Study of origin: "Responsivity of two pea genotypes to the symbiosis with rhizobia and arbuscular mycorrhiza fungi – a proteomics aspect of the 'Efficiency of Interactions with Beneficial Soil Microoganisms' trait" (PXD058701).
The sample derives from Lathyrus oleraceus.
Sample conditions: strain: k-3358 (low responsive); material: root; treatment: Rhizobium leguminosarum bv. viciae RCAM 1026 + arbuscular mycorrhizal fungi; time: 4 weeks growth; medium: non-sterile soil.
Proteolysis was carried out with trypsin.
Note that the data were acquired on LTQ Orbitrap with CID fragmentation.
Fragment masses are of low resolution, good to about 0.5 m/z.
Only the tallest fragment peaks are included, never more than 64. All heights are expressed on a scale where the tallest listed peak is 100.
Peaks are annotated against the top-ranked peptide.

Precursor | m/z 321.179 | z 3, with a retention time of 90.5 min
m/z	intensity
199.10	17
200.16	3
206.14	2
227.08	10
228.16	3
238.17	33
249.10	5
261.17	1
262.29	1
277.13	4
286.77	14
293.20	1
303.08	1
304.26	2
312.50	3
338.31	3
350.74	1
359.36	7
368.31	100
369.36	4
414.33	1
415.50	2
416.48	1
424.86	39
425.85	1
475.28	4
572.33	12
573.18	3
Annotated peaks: 338.31 = y2 +YR; 475.28 = y3 +H; 238.17 = y3²⁺; 572.33 = y4 +P; 286.77 = y4²⁺; 368.31 = y5²⁺ +Y; 424.86 = y6²⁺ +L; 227.08 = b2 +LL; 199.10 = a2; 573.18 = y4 isotope
Shortlist:
1. LLYPHYR: secure
PTMs: none | Molecular formula: C47H68N12O10 | Matched intensity: 84% | Backbone bonds with an ion: 5 of 6 | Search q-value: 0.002 | Precursor neutral mass: 960.515 Da | Stretches of unproven order: Y6-R7